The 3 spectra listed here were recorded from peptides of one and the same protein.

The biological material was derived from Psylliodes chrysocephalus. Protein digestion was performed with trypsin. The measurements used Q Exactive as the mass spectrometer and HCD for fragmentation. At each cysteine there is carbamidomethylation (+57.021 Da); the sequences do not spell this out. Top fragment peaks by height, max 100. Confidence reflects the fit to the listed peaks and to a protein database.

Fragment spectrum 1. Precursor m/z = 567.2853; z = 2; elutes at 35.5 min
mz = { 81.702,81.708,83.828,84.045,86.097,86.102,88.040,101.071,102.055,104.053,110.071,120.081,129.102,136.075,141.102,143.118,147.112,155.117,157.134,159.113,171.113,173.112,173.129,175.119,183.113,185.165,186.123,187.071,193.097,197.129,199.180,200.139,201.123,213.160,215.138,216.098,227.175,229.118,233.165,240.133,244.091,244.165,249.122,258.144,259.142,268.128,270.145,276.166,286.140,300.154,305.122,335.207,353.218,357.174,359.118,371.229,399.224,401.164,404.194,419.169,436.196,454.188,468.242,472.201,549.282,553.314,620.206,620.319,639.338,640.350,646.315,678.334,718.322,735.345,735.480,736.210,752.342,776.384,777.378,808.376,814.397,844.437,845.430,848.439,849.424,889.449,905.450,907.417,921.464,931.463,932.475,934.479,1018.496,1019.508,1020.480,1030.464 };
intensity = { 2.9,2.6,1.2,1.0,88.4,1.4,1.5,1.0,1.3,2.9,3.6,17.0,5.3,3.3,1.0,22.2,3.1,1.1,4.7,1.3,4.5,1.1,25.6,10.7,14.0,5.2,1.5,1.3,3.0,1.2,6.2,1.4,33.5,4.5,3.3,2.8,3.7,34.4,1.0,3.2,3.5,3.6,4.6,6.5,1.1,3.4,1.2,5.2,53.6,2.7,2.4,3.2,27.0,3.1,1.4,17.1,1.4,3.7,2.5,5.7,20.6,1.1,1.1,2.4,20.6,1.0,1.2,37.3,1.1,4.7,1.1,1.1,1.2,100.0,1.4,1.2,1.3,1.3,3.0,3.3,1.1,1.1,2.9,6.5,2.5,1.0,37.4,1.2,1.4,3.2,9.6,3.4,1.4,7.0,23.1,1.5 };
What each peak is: 86.097 immonium L/I | 88.040 immonium D | 143.118 internal-GI-CO | 171.113 internal-GI | 175.119 y1 | 187.071 internal-DA | 201.123 a2 | 229.118 b2 | 258.144 a3 | 259.142 y2-NH3 | 268.128 b3-H2O | 276.166 y2 | 286.140 b3 | 300.154 internal-IDA | 357.174 internal-GIDA | 371.229 a4 | 399.224 b4 | 401.164 internal-DGID | 419.169 y3-NH3 | 436.196 y3 | 549.282 y4 | 620.319 y5 | 718.322 y6-NH3 | 735.345 y6 | 905.450 y8 | 1020.480 y9
Hits:
1. LDGIDAICTR (prob. 99%)

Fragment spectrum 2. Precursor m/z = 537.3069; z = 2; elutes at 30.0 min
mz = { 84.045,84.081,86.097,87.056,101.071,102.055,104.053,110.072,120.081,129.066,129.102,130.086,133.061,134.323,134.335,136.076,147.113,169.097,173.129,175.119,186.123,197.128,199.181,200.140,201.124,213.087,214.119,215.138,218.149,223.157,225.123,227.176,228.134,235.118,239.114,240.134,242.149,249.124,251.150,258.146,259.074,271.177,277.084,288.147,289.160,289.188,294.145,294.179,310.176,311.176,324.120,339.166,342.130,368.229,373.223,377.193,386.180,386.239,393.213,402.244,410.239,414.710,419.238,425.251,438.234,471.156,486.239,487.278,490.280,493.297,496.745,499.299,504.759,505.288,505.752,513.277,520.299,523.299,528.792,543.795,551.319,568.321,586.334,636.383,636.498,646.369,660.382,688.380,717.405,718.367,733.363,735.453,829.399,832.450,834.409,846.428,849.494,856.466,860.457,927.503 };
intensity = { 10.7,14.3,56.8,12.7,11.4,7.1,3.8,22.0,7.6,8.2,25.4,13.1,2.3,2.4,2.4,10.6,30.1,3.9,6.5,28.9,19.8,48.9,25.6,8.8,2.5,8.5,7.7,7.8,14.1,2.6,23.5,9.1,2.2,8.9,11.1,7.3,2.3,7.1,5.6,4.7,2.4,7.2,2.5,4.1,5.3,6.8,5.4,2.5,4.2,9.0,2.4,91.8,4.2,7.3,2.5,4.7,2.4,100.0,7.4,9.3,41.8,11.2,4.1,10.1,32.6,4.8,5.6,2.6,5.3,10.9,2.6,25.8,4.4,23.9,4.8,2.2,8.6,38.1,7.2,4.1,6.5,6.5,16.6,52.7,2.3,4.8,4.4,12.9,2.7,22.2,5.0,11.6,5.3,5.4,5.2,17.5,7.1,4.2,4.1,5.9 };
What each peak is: 84.045 a1 | 84.081 immonium K-NH3 | 86.097 immonium L/I | 87.056 immonium N | 101.071 immonium Q | 110.072 immonium H | 129.102 y1-H2O | 130.086 y1-NH3 | 147.113 y1 | 169.097 internal-PA | 186.123 internal-NV-CO | 197.128 a2 | 200.140 y2-H2O | 201.124 y2-NH3 | 214.119 internal-NV | 218.149 y2 | 223.157 internal-IH-CO | 225.123 b2 | 228.134 internal-IN | 235.118 internal-HP | 240.134 internal-PAA | 251.150 internal-IH | 271.177 y3-H2O | 289.188 y3 | 339.166 b3 | 368.229 y7^2 | 377.193 internal-HPAA | 386.239 y4 | 410.239 a4 | 419.238 internal-IHPA | 425.251 y8^2 | 438.234 b4 | 523.299 y5 | 528.792 parent-NH3^2 | 551.319 b5 | 636.383 y6 | 660.382 a6 | 688.380 b6 | 735.453 y7 | 849.494 y8 | 856.466 b8 | 927.503 b9
Hits:
1. [Gln->pyro-Glu]-QINVIHPAAK (prob. 99%)

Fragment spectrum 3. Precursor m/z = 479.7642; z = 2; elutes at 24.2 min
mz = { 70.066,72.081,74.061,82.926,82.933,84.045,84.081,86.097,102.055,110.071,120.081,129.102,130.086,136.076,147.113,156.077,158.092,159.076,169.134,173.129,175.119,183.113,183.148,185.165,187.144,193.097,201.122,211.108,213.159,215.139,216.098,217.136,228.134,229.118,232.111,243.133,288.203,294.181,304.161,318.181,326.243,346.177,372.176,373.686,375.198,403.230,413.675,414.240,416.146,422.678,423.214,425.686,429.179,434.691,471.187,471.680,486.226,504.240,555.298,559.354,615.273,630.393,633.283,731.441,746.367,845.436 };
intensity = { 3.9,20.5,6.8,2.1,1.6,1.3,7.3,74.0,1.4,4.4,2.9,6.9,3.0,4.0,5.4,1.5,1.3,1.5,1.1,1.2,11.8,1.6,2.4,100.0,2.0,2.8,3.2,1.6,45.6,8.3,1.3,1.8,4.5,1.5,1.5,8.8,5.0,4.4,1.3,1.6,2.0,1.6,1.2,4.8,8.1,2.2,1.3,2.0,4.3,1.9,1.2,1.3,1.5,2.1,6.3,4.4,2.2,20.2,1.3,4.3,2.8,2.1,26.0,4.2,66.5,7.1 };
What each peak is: 72.081 immonium V | 84.045 immonium E-H2O | 86.097 immonium L/I | 102.055 immonium E | 158.092 y1-NH3 | 175.119 y1 | 185.165 a2 | 213.159 b2 | 215.139 internal-LE-CO | 243.133 internal-LE | 304.161 y2 | 326.243 b3 | 372.176 internal-LEE | 373.686 y6^2 | 375.198 y3 | 486.226 y4-H2O | 504.240 y4 | 615.273 y5-H2O | 633.283 y5 | 746.367 y6 | 845.436 y7
Hits:
1. LVLEEAER (prob. 99%)

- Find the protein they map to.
  T-complex protein 1 subunit delta (PSYICH_LOCUS4729, A0A9P0GAJ2).

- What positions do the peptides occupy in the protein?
  QINVIHPAAK (73-82), LVLEEAER (389-396), LDGIDAICTR (436-445).

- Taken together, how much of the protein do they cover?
  The sequence coverage is 28 of 540 residues, equal to 5%.